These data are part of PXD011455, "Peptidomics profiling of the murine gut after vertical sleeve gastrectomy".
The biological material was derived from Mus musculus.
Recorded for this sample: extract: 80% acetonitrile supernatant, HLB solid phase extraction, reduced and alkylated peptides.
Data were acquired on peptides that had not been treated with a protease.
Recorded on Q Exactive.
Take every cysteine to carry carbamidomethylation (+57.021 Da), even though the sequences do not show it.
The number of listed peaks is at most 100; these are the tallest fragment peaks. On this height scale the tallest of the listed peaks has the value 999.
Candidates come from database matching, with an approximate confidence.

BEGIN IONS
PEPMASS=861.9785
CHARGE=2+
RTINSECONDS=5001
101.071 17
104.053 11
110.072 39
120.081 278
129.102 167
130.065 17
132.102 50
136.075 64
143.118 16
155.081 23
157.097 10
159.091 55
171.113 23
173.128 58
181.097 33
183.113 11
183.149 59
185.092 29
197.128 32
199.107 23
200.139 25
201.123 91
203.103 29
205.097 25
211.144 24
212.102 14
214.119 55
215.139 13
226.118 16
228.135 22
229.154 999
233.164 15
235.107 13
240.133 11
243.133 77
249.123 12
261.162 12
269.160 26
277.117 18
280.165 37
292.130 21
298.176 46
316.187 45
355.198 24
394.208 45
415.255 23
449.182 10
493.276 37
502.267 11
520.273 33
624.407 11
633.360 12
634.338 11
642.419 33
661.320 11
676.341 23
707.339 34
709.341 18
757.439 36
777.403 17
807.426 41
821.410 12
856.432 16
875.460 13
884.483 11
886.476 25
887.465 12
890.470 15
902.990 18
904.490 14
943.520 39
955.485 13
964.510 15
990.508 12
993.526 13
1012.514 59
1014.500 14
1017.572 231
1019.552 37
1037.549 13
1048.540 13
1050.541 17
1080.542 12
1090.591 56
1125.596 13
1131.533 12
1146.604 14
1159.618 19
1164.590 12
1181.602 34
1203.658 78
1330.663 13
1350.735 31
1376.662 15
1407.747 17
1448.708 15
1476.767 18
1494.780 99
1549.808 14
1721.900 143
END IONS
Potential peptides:
1. SLITKVDWFLFGSPI | almost certain, 99%
Modifications: none
Precursor mass error: +1.9 ppm
Share of listed intensity explained: 54%
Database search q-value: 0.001
Protein: Gastrokine-2 (Gkn2, Q9CQS6)
Residues: 125-139
Precursor neutral mass: 1721.942 Da
Order taken from the database: S1-L2, I3-T4, K5-V6
Peak assignments: 132.10 [y1] | 229.15 [y2] | 316.19 [y3] | 520.27 [y5] | 633.36 [y6] | 201.12 [b2] | 415.26 [b4] | 642.42 [b6] | 757.44 [b7] | 943.52 [b8] | 1090.59 [b9] | 1203.66 [b10] | 1350.74 [b11] | 1407.75 [b12] | 1494.78 [b13] | 211.14 [y2-H2O] | 298.18 [y3-H2O] | 355.20 [y4-H2O] | 502.27 [y5-H2O] | 183.11 [b2-H2O] | 624.41 [b6-H2O] | 1476.77 [b13-H2O] | 173.13 [a2] | 157.10 [int. SP-CO] | 185.09 [int. SP] | 197.13 [int. IT-H2O] | 205.10 [int. FG] | 215.14 [int. IT] | 233.16 [int. FL-CO] | 261.16 [int. FL] | 292.13 [int. FGS] | 449.18 [int. DWF] | 120.08 [F immonium] | 159.09 [W immonium]